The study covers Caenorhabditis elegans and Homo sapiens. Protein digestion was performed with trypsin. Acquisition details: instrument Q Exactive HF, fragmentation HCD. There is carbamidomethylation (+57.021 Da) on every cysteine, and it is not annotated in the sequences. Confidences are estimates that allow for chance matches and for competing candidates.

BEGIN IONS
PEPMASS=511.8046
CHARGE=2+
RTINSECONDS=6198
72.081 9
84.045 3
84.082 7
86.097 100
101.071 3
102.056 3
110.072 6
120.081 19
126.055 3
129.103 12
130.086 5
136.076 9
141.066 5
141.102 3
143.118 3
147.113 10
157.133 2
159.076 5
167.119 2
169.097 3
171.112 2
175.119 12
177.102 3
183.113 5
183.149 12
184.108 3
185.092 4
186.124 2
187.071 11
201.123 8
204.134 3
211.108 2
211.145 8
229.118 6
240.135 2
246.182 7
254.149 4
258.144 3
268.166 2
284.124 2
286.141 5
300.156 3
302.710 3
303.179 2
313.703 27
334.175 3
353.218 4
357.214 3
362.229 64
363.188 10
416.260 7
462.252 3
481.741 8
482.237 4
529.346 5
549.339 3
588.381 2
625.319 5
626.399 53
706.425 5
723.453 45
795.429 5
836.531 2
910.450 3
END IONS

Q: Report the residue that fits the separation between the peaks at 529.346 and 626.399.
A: Taking the difference yields 97.053, in agreement with proline (P), residue mass 97.053.

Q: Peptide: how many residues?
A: Length: 9 residues.

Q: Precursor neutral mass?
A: 1021.595 Da; that is (m/z − 1.00728) times 2.

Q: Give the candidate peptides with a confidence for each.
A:
  ADLPPLLQR	99%

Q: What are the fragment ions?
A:
m/z 86.097: immonium L/I
m/z 362.229: y6^2
m/z 626.399: y5
m/z 723.453: y6
m/z 313.703: y5^2
m/z 183.149: int. LP-CO
m/z 175.119: y1
m/z 187.071: b2
m/z 201.123: int. DL-CO
m/z 211.145: int. LP
m/z 416.260: y3
m/z 229.118: int. DL
m/z 529.346: y4
m/z 159.076: a2
m/z 706.425: y6-NH3
m/z 84.045: immonium Q-NH3
m/z 300.156: b3
m/z 101.071: immonium Q
m/z 549.339: int. PPLLQ
m/z 303.179: y2
m/z 836.531: y7

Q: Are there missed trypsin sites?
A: No.

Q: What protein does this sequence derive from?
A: RNA cytidine acetyltransferase (nath-10, O01757, Caenorhabditis elegans), residues 687 to 695.

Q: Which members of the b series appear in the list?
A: b2 and b3.